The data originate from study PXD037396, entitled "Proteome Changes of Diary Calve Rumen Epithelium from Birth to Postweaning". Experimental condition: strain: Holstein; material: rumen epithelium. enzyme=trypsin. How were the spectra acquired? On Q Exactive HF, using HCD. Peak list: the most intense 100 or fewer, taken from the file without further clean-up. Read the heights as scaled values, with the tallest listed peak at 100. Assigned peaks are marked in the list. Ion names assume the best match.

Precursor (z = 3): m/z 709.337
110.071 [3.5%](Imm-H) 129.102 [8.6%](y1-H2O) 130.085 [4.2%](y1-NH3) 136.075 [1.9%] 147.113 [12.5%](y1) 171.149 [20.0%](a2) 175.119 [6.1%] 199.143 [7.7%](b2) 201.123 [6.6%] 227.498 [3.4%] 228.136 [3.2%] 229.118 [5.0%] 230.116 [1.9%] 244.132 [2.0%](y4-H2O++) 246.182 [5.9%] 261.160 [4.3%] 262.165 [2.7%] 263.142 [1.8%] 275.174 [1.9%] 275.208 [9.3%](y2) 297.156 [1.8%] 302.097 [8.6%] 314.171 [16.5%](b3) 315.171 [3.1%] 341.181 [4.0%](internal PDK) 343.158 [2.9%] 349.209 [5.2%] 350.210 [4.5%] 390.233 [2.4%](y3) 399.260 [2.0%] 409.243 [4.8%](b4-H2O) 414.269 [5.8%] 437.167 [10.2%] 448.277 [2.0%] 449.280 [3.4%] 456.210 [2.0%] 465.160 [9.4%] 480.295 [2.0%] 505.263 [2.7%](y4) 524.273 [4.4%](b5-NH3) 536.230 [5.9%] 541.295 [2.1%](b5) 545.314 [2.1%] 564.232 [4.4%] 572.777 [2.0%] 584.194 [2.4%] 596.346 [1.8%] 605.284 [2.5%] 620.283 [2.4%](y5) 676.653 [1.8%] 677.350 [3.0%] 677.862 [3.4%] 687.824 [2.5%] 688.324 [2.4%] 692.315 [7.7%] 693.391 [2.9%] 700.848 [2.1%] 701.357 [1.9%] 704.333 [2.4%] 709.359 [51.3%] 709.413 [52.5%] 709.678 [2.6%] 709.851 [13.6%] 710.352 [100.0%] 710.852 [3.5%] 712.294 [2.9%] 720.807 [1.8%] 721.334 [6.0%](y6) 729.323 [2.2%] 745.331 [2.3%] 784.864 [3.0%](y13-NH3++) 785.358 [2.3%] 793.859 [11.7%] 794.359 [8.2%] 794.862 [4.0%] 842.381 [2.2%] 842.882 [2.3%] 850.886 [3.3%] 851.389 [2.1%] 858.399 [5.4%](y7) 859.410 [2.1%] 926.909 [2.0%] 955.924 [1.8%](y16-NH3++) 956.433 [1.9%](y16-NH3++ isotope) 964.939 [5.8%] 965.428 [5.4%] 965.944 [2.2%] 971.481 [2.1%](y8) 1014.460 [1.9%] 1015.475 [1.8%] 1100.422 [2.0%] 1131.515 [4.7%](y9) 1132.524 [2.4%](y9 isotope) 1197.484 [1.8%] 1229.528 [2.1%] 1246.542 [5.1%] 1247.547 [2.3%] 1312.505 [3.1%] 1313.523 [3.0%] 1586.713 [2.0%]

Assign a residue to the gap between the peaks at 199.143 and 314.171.
The gap is 115.028, which matches aspartate (D), residue mass 115.027.

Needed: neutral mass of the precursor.
M = (m/z − 1.00728) × 3 = 2124.989 Da.

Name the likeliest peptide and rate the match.
VVDLNPDKNC(+57.02)IHTDDDKK, strong

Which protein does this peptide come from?
Sulfide:quinone oxidoreductase, mitochondrial (SQOR, F1MKF8), residues 118 to 135; number of other genes with the same peptide: 1.

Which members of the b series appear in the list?
b2, b3 and b5.